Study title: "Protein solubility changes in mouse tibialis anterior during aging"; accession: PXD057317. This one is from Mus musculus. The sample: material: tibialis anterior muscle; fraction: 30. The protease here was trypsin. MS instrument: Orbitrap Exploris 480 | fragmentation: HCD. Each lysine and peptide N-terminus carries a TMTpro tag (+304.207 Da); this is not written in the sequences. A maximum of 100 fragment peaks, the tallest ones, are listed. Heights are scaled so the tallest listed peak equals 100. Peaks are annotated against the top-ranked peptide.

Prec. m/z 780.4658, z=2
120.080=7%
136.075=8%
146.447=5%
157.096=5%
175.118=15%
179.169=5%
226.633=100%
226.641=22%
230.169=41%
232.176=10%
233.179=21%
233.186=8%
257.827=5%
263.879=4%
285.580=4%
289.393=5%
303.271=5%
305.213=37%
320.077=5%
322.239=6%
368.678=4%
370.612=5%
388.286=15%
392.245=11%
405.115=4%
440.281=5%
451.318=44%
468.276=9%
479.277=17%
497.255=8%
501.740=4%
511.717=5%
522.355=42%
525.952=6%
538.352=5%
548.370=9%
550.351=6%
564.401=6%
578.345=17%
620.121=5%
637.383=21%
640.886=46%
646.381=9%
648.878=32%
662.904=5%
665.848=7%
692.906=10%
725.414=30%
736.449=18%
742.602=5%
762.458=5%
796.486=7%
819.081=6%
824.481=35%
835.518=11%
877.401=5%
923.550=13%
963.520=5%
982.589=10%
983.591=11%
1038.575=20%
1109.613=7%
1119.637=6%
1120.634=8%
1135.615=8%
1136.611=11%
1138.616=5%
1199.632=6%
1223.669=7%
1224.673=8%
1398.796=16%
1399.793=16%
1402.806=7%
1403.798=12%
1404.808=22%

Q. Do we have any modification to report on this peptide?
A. None.

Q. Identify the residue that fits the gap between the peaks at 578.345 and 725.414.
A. Gap 147.069: phenylalanine (F), residue mass 147.068.

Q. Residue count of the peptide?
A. 9 residues.

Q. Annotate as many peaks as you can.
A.
m/z 451.32: y1 +K
m/z 522.36: y2 +A
m/z 637.38: y3 +D
m/z 736.45: y4 +V
m/z 835.52: y5 +V
m/z 982.59: y6 +F
m/z 392.25: b1 +S
m/z 479.28: b2 +S
m/z 578.35: b3 +V
m/z 725.41: b4 +F
m/z 824.48: b5 +V
m/z 923.55: b6 +V
m/z 1038.58: b7 +D
m/z 1109.61: b8 +A
m/z 550.35: a3
m/z 796.49: a5
m/z 120.08: imm F
m/z 305.21: intact tag
m/z 983.59: y6 iso1

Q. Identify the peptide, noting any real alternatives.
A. SSVFVVDAK (near certain)

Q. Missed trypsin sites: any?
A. Missed cleavages: none.

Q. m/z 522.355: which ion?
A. The annotation at m/z 522.355 is y2, which stands for the last 2 residues (AK), charge 1+.

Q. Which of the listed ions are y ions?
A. y1, y2, y3, y4, y5 and y6.